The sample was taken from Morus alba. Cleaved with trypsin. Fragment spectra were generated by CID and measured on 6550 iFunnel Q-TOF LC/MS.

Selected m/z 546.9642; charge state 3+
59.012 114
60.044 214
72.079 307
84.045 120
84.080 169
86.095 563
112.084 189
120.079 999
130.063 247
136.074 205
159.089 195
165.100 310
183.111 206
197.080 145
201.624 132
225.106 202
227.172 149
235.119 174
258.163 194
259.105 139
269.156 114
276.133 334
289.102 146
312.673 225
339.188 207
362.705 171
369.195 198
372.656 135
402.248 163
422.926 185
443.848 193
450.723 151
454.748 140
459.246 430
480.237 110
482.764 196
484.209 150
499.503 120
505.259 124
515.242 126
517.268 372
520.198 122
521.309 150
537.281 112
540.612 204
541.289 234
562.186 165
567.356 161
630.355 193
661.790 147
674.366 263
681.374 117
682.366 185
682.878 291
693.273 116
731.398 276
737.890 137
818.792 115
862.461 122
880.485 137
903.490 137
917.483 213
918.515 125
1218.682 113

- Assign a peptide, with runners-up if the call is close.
  FQPHIVWTLDQVR, high

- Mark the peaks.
  72.079 → immonium V
84.045 → immonium Q-17
86.095 → immonium L/I
120.079 → immonium F
159.089 → immonium W
201.624 → y3^2
235.119 → PH internal
259.105 → b2-17
276.133 → b2
402.248 → y3
450.723 → y7-17^2
454.748 → b7^2
459.246 → y7^2
505.259 → b8^2
517.268 → y4
541.289 → precursor-17^3
630.355 → y5
682.366 → y11^2
731.398 → y6
737.890 → y12-17^2
917.483 → y7

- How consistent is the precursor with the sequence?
  The computed m/z is 546.9632; the error is therefore +1.8 ppm.

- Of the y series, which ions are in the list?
  y3, y4, y5, y6, y7 and y11.